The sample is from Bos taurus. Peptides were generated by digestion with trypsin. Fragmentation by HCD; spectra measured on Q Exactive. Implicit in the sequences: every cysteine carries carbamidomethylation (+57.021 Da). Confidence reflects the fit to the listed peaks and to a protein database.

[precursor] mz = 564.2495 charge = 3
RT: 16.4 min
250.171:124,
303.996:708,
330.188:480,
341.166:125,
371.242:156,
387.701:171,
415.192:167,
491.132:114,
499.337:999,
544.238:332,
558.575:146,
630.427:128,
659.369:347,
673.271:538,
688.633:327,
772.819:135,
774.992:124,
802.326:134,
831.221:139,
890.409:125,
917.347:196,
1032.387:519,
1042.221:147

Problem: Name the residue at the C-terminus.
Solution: K, that is, lysine.

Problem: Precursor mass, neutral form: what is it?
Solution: 1689.727 Da, obtained as 3 × (m/z − 1.00728).

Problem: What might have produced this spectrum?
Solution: REEEEEDDCPVRK (very high, 99%)

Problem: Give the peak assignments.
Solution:
- y_4²⁺, 250.17
- y_5²⁺, 330.19
- y_6²⁺, 387.70
- b_3, 415.19
- y_4, 499.34
- b_4, 544.24
- p-NH3³⁺, 558.58
- y_5, 659.37
- b_5, 673.27
- b_12²⁺, 772.82
- b_6, 802.33
- b_7, 917.35
- b_8, 1032.39

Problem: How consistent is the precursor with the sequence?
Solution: theoretical_mz=564.2494; error=+0.1 ppm.

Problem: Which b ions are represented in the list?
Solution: b3, b4, b5, b6, b7, b8 and b12.

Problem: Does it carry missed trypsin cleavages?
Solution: 2 missed: after R1 and R12.

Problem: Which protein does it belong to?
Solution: CCDC117 protein (CCDC117, A7Z058), residues 72 to 84.